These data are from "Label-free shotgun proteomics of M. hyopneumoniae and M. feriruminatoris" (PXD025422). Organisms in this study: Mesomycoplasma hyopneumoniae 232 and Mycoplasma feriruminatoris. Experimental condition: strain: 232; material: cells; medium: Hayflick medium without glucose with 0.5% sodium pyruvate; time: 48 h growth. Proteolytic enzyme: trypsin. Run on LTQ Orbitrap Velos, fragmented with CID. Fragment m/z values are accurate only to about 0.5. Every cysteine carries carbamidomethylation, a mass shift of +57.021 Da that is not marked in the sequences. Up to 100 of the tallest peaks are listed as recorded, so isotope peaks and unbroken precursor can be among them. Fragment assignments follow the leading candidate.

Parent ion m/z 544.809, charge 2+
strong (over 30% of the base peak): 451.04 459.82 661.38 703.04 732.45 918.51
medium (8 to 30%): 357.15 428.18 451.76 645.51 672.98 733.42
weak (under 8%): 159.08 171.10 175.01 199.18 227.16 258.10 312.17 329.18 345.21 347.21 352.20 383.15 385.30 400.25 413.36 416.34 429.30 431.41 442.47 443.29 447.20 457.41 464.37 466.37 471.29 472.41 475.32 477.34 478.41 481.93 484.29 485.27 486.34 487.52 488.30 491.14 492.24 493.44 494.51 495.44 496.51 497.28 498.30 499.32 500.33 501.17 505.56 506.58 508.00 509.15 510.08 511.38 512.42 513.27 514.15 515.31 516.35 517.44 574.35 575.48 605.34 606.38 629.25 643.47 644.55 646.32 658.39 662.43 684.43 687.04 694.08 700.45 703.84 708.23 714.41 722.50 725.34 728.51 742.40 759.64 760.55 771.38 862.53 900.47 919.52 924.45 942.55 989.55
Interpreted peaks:
347.21,y3 +TVK
574.35,y5 +NL
661.38,y6 +S
732.45,y7 +A
918.51,y8 +W
459.82,y8^2+
989.55,y9 +A
171.10,b2 +VA
357.15,b3 +W
428.18,b4 +A
515.31,b5 +S
742.40,b7 +NL
497.28,b5-H2O
924.45,b9-H2O
400.25,a4
159.08,W immonium
429.30,b4 M+1
575.48,y5 M+1
662.43,y6 M+1
733.42,y7 M+1
919.52,y8 M+1
Hits:
1. VAWASNLTVK, 99%
Mods: none
Chemical formula: C50H81N13O14
Theoretical neutral mass: 1087.6026 Da
Matched intensity: 49%
Bonds covered: 6 of 9
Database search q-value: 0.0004
Species: Mesomycoplasma hyopneumoniae
Residues whose order the peaks leave open: N6-L7, T8-K10